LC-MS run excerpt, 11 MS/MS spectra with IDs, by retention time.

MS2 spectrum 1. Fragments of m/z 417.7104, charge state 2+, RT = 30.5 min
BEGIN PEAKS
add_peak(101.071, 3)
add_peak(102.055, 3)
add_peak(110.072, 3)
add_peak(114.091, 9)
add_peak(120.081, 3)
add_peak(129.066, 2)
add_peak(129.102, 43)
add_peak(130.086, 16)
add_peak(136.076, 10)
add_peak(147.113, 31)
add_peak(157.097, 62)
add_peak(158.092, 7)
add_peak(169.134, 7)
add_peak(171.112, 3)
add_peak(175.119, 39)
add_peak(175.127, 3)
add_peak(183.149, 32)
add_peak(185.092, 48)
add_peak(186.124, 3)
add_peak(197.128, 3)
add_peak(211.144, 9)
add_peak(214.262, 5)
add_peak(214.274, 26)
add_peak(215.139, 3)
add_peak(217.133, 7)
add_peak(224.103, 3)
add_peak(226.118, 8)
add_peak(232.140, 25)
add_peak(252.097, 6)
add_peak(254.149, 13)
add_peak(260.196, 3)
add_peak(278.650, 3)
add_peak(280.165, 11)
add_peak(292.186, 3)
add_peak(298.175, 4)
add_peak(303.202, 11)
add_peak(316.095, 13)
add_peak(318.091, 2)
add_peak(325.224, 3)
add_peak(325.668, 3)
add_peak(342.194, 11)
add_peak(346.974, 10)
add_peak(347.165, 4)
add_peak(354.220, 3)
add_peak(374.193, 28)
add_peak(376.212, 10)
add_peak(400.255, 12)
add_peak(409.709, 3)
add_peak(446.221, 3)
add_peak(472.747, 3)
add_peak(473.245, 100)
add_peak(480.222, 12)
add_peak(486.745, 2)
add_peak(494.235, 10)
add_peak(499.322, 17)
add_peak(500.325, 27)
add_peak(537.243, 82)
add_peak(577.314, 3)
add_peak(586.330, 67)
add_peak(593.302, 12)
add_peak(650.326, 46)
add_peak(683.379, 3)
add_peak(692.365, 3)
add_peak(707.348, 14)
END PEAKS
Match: SPLGGTM[Oxidation]R
How sure: confident
Peak assignments: 157.097 -> a2, 158.092 -> y1-NH3, 175.119 -> y1, 185.092 -> b2, 280.165 -> b3-H2O, 298.175 -> b3, 325.668 -> y6(2+), 342.194 -> y7-CH4SO(2+), 374.193 -> y7(2+), 473.245 -> y5-CH4SO, 480.222 -> y4, 537.243 -> y5, 586.330 -> y6-CH4SO, 650.326 -> y6, 683.379 -> y7-CH4SO

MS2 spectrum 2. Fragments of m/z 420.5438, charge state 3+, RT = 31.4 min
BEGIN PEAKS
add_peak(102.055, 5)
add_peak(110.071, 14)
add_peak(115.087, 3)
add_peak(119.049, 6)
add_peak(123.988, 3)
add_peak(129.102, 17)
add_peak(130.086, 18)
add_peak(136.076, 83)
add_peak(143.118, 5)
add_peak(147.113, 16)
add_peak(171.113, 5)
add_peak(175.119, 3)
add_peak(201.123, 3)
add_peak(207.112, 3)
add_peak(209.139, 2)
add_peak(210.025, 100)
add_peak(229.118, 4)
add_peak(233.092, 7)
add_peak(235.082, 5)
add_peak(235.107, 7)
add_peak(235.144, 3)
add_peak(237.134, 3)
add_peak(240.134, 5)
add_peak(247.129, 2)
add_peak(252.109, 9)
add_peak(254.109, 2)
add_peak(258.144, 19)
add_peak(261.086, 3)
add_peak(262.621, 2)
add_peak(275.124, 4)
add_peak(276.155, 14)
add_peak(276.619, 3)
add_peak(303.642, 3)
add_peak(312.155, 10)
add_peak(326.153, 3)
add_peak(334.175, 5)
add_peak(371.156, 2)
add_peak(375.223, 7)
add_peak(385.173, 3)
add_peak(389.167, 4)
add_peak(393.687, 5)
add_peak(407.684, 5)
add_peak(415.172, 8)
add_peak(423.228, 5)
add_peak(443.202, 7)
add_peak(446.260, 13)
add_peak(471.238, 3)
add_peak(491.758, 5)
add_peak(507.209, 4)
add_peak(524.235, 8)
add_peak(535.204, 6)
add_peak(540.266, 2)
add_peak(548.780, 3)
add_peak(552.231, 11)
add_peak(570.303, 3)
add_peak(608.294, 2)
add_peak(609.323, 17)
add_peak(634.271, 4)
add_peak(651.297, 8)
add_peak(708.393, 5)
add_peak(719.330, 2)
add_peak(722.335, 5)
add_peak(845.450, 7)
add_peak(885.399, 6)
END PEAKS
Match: YNHHVYAVEK
How sure: confident
Peak assignments: 102.055 -> immonium E, 110.071 -> immonium H, 129.102 -> y1-H2O, 130.086 -> y1-NH3, 136.076 -> immonium Y, 143.118 -> int AV-CO, 147.113 -> y1, 171.113 -> int AV, 201.123 -> int VE-CO, 207.112 -> int YA-CO, 209.139 -> int HV-CO, 229.118 -> int VE, 235.107 -> int YA, 237.134 -> int HV, 247.129 -> int HH-CO, 252.109 -> int NH, 258.144 -> y2-H2O, 261.086 -> b2-NH3, 275.124 -> int HH, 276.155 -> y2, 276.619 -> b4(2+), 326.153 -> b5(2+), 334.175 -> int VYA, 375.223 -> y3, 389.167 -> int NHH, 407.684 -> b6(2+), 415.172 -> b3, 423.228 -> y7(2+), 443.202 -> b7(2+), 446.260 -> y4, 471.238 -> int HVYA, 491.758 -> y8(2+), 524.235 -> a4, 535.204 -> b4-NH3, 540.266 -> y9-NH3(2+), 548.780 -> y9(2+), 552.231 -> b4, 609.323 -> y5, 634.271 -> b5-NH3, 651.297 -> b5, 708.393 -> y6, 845.450 -> y7, 885.399 -> b7

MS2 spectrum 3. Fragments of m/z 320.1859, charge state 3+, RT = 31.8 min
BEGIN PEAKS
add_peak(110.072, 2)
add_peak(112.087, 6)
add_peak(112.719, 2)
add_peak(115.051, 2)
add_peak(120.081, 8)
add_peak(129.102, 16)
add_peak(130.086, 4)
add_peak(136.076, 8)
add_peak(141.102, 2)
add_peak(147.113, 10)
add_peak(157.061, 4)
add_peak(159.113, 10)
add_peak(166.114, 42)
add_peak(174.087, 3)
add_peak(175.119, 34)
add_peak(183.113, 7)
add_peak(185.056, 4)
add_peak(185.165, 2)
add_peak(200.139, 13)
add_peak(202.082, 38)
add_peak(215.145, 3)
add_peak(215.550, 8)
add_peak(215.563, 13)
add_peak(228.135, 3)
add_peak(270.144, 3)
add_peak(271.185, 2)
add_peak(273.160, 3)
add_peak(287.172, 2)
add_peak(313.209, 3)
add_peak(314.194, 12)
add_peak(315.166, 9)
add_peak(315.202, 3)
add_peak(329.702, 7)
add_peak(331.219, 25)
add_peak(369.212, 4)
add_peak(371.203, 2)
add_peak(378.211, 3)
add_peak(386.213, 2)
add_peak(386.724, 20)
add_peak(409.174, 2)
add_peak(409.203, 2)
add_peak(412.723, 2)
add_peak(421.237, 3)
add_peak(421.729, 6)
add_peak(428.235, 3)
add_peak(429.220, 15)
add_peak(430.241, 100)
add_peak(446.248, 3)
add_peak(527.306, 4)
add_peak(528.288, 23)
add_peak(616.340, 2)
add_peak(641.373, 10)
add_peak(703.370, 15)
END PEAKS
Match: VSNIVDRR
How sure: confident
Peak assignments: 112.087 -> immonium R-NH3, 159.113 -> a2, 166.114 -> y2(2+), 174.087 -> int SN-CO, 175.119 -> y1, 200.139 -> int NI-CO, 202.082 -> int SN, 228.135 -> int NI, 273.160 -> y4(2+), 313.209 -> y2-H2O, 314.194 -> y2-NH3, 315.166 -> int SNI, 329.702 -> y5(2+), 331.219 -> y2, 371.203 -> int VDR, 378.211 -> y6-NH3(2+), 386.724 -> y6(2+), 421.237 -> y7-H2O(2+), 421.729 -> y7-NH3(2+), 428.235 -> y3-H2O, 429.220 -> y3-NH3, 430.241 -> y7(2+), 446.248 -> y3, 527.306 -> y4-H2O, 528.288 -> y4-NH3, 641.373 -> y5-NH3

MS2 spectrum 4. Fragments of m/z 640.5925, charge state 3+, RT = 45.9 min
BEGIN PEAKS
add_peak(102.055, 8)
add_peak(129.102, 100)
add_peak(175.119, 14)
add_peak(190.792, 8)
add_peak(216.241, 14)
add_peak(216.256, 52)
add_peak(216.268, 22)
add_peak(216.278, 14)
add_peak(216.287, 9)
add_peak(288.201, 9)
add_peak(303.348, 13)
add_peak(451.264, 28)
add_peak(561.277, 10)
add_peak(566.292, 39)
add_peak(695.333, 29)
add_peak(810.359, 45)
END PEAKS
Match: AKGDEEGM[Oxidation]EM[Oxidation]DEDYIR
How sure: fairly confident
Peak assignments: 102.055 -> immonium E, 175.119 -> y1, 288.201 -> y2, 451.264 -> y3, 566.292 -> y4, 695.333 -> y5, 810.359 -> y6

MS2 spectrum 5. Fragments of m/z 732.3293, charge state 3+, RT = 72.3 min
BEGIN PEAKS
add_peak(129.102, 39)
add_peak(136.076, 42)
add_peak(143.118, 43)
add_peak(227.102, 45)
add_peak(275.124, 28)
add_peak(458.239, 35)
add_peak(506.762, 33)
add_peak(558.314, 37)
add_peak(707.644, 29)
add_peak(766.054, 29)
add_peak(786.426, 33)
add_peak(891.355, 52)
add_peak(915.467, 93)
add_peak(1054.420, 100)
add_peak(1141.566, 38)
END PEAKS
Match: GILHHVEEPEYC[Carbamidomethyl]EEYYK
How sure: fairly confident
Peak assignments: 129.102 -> y1-H2O, 136.076 -> immonium Y, 143.118 -> a2, 227.102 -> int EP, 275.124 -> int HH, 458.239 -> b8(2+), 506.762 -> b9(2+), 558.314 -> b5, 786.426 -> b7, 891.355 -> y6, 915.467 -> b8, 1054.420 -> y7, 1141.566 -> b10

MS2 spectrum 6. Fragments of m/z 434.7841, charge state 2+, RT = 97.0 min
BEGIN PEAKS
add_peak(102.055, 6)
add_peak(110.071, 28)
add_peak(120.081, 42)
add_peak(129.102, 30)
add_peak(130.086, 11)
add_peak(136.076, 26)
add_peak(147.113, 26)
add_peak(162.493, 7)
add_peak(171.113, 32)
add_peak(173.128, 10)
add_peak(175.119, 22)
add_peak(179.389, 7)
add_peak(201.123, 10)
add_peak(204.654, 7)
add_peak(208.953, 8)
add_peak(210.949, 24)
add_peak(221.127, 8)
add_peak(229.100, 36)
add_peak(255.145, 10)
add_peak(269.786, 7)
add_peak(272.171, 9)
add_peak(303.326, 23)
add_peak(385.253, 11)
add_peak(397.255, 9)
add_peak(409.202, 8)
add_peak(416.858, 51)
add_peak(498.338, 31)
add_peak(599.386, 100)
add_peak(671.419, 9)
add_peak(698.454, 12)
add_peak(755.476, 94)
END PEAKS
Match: IGVTLLPR
How sure: confident
Peak assignments: 171.113 -> b2, 173.128 -> int VT-CO, 175.119 -> y1, 201.123 -> int VT, 255.145 -> y2-NH3, 272.171 -> y2, 385.253 -> y3, 498.338 -> y4, 599.386 -> y5, 698.454 -> y6, 755.476 -> y7

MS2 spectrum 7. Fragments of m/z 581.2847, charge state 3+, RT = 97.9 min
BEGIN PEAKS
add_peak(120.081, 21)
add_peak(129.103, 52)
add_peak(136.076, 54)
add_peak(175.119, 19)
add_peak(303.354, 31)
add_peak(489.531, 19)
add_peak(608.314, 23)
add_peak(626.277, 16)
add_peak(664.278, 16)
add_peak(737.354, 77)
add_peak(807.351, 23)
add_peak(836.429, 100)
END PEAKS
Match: GDKDIDYVVENYGVR
How sure: fairly confident
Peak assignments: 136.076 -> immonium Y, 175.119 -> y1, 608.314 -> y5, 626.277 -> b6-H2O, 737.354 -> y6, 807.351 -> b7, 836.429 -> y7

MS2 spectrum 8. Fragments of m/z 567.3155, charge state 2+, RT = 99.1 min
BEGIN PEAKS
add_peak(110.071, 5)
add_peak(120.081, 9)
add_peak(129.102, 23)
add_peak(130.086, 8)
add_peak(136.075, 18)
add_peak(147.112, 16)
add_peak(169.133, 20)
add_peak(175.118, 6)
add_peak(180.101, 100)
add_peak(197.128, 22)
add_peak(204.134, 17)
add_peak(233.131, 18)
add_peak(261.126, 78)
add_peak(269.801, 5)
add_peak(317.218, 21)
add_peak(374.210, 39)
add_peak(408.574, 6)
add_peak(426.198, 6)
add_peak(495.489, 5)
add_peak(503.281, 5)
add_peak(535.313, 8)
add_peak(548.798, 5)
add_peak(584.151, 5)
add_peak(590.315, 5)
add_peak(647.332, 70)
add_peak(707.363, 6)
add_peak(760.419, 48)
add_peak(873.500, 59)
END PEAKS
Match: IM[Oxidation]LLGSGELGK
How sure: confident
Peak assignments: 129.102 -> y1-H2O, 130.086 -> y1-NH3, 147.112 -> y1, 197.128 -> b2-CH4SO, 204.134 -> y2, 233.131 -> a2, 261.126 -> b2, 317.218 -> y3, 374.210 -> b3, 503.281 -> y5, 535.313 -> parent-CH4SO(2+), 590.315 -> y6, 647.332 -> y7, 760.419 -> y8, 873.500 -> y9

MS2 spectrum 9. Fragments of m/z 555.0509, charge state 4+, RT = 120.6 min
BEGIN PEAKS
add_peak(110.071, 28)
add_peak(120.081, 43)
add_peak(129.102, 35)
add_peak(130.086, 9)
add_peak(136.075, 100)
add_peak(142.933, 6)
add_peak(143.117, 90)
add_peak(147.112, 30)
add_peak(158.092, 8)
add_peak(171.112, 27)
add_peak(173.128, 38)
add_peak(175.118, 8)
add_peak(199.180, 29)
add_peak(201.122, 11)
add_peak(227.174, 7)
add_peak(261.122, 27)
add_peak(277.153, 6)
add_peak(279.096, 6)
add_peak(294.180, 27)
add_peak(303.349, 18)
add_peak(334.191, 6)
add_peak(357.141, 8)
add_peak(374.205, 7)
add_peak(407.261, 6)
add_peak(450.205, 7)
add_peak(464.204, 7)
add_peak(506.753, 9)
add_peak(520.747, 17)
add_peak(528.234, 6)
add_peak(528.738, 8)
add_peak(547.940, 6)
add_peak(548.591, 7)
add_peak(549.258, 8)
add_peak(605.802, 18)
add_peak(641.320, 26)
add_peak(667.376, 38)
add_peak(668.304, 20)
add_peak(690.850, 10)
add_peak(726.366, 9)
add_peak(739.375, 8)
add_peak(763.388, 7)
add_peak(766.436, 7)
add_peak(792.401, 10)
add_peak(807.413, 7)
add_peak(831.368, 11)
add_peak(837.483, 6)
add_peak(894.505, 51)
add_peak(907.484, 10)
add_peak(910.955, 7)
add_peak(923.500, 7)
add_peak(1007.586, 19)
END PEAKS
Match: GLIITHGHEDHIGAVPYLFK
How sure: confident
Peak assignments: 110.071 -> immonium H, 120.081 -> immonium F, 129.102 -> y1-H2O, 130.086 -> y1-NH3, 136.075 -> immonium Y, 143.117 -> a2, 147.112 -> y1, 171.112 -> b2, 199.180 -> int LI-CO, 227.174 -> int LI, 261.122 -> int PY, 277.153 -> y2-NH3, 294.180 -> y2, 334.191 -> y5(2+), 374.205 -> int PYL, 407.261 -> y3, 605.802 -> b11(2+), 667.376 -> y5, 690.850 -> b13(2+), 726.366 -> b14(2+), 763.388 -> y13(2+), 766.436 -> y6, 837.483 -> y7, 894.505 -> y8, 910.955 -> y16(2+), 1007.586 -> y9

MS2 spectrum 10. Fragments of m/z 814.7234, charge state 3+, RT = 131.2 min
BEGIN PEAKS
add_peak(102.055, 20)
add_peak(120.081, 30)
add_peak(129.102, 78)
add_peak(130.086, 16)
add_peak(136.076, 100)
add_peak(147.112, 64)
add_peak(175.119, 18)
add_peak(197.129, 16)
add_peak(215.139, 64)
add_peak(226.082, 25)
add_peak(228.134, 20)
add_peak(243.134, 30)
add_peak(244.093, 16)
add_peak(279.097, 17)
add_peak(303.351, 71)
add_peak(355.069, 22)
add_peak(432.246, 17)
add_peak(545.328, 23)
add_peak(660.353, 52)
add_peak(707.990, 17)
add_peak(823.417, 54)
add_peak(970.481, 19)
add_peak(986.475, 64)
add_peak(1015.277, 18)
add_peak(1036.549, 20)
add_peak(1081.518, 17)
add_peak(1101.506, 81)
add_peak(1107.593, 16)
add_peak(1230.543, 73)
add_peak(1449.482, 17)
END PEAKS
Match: EIKENIENELEDYYDLEGVK
How sure: confident
Peak assignments: 102.055 -> a1, 129.102 -> y1-H2O, 130.086 -> y1-NH3, 136.076 -> immonium Y, 147.112 -> y1, 215.139 -> a2, 226.082 -> int EN-H2O, 228.134 -> int NI, 243.134 -> b2, 244.093 -> int EN, 279.097 -> int DY, 432.246 -> y4, 545.328 -> y5, 660.353 -> y6, 823.417 -> y7, 970.481 -> b8, 986.475 -> y8, 1081.518 -> b9-H2O, 1101.506 -> y9, 1230.543 -> y10

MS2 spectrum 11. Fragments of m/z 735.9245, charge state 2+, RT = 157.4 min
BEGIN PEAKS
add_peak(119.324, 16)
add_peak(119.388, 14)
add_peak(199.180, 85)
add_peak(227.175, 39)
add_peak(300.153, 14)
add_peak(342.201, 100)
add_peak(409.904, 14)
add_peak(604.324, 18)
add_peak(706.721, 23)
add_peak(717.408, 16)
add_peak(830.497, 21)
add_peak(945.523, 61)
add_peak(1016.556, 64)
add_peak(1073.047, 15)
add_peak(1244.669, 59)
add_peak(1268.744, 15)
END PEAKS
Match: LLDLADILNETLK
How sure: confident
Peak assignments: 199.180 -> a2, 227.175 -> b2, 300.153 -> int DLA, 342.201 -> b3, 604.324 -> y5, 717.408 -> y6, 830.497 -> y7, 945.523 -> y8, 1016.556 -> y9, 1244.669 -> y11

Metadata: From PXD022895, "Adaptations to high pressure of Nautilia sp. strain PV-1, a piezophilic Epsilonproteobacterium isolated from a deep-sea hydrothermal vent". Organism(s): Nautilia sp. PV-1. The study examines how hydrostatic pressure affects protein expression in a piezophilic, thermophilic, chemolithoautotrophic deep-sea vent bacterium. Cells were grown in a high-pressure continuous culture at high pressure (20 MPa) and low pressure, and in low-pressure batch culture, and compared by label-free spectral-counting proteomics with two biological and two technical replicates. Sample details: strain: PV-1; material: cells; genome: NZ_CP026530. The protease here was trypsin. Instrument for these spectra: Q Exactive HF.